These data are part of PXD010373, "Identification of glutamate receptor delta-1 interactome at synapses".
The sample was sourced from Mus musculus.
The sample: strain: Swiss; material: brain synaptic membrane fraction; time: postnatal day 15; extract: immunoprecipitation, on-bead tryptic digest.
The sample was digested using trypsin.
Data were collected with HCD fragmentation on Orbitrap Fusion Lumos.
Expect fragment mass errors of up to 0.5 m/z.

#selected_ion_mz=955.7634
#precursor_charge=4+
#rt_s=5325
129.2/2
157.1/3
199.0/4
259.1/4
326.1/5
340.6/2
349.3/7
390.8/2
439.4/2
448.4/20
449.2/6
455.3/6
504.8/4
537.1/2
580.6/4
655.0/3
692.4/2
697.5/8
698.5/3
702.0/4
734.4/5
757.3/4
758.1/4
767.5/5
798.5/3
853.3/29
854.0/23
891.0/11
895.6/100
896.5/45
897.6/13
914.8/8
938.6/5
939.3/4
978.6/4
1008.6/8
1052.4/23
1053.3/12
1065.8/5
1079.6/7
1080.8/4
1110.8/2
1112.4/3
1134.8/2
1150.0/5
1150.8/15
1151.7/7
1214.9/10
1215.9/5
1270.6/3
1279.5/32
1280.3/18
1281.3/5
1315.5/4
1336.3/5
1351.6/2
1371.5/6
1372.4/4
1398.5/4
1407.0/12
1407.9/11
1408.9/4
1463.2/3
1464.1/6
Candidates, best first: {"SKPRPQSYQSPSGLLITDFPVEELAALPTPQTPVR": "high, 99%"}
Modified residues: none
Mass error: +1.0 ppm
Share of listed intensity explained: 63%
Cleavages seen: 10 of 34
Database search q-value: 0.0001
Taxon: Mus musculus
Peak identities: 697.5: y6, 349.3: y6++, 798.5: y7, 895.6: y8, 448.4: y8++, 1008.6: y9, 504.8: y9++, 1079.6: y10, 1150.8: y11, 978.6: b18++, 1052.4: b19++, 1214.9: b22++, 1279.5: b23++, 853.3: b23+++, 891.0: b24+++, 914.8: b25+++, 1407.0: b26++, 455.3: y4-NH3, 698.5: y6 13C, 896.5: y8 13C, 1080.8: y10 13C, 1151.7: y11 13C